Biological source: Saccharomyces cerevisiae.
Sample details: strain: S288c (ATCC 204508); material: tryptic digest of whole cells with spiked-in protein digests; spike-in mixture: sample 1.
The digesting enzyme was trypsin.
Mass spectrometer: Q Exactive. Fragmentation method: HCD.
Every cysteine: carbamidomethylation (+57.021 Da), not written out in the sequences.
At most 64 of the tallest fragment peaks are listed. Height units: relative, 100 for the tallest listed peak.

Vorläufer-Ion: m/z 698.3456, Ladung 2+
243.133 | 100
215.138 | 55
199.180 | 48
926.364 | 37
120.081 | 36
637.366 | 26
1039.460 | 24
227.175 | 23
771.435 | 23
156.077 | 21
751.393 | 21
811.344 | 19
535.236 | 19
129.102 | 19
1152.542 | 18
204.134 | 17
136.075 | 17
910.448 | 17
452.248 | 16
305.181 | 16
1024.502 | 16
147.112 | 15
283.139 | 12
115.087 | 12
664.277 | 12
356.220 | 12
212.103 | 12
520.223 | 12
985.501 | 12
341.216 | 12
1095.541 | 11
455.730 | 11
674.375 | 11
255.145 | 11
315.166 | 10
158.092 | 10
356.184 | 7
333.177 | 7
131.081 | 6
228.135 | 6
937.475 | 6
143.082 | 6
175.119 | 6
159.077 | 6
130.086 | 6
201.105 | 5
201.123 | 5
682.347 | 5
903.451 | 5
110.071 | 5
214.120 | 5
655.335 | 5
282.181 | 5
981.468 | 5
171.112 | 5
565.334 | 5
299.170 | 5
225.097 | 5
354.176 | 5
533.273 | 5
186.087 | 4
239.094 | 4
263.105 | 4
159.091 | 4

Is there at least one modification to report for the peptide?
No, none to report.

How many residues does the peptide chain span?
A total of 14 residues.

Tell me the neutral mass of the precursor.
Neutral mass = 2 × (m/z − 1.00728) = 1394.677 Da.

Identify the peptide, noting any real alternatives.
  AAGTASWGELFTGK, 99%

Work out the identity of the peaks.
115.09: a2; 120.08: imm. F; 129.10: y1-H2O; 130.09: y1-NH3; 143.08: b2; 147.11: y1; 159.09: imm. W; 204.13: y2; 283.14: b4-H2O; 305.18: y3; 354.18: b5-H2O; 452.25: y4; 565.33: y5; 751.39: y7; 937.48: y8; 1024.50: y9; 1095.54: y10

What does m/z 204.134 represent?
The signal at m/z 204.134 corresponds to y2, namely the last 2 residues (GK), charge 1+.

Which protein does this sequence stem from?
Low-affinity glucose transporter HXT1 (HXT1, P32465), residues 305 to 318.

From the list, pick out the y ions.
y1, y2, y3, y4, y5, y7, y8, y9 and y10.

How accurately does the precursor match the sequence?
The error is -4.6 ppm relative to the theoretical m/z of 698.3488.